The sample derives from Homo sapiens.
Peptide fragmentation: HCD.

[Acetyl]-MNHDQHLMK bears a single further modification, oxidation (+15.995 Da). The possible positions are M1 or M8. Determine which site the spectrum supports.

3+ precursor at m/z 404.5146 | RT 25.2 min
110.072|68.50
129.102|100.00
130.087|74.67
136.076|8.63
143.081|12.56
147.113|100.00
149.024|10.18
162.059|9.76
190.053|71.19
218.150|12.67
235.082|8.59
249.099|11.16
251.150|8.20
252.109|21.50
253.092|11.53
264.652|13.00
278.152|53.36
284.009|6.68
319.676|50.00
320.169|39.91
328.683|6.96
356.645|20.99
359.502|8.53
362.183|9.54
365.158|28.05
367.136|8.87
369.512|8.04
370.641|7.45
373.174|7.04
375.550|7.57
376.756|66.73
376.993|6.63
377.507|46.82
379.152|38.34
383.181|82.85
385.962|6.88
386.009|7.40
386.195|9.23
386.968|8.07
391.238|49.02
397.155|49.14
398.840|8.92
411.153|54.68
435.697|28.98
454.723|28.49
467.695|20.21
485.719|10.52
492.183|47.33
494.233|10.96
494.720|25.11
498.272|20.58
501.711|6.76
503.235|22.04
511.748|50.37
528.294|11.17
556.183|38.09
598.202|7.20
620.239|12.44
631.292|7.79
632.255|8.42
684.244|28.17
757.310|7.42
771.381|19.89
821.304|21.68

The signal assigned to b1 at 190.053, y2 at 278.152 and b6 2+ at 411.153 is compatible with M1 and not with M8. M1 carries the modification: [Acetyl]-M[Oxidation]NHDQHLMK.

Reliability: 0.99
Fragment matches: 110.072 (immonium H) | 129.102 (y1-H2O) | 130.087 (y1-NH3) | 147.113 (y1) | 162.059 (a1) | 190.053 (b1) | 251.150 (int HL) | 252.109 (int NH) | 253.092 (int HD) | 264.652 (y4 2+) | 278.152 (y2) | 320.169 (y5-NH3 2+) | 328.683 (y5 2+) | 367.136 (int NHD) | 383.181 (prec-CH4SO 3+) | 386.195 (y6 2+) | 391.238 (y3) | 398.840 (prec-NH3 3+) | 411.153 (b6 2+) | 454.723 (y7 2+) | 467.695 (b7 2+) | 492.183 (b4-CH4SO) | 494.233 (int DQHL) | 503.235 (y8-NH3 2+) | 511.748 (y8 2+) | 528.294 (y4) | 556.183 (b4) | 620.239 (b5-CH4SO) | 684.244 (b5) | 771.381 (y6) | 821.304 (b6)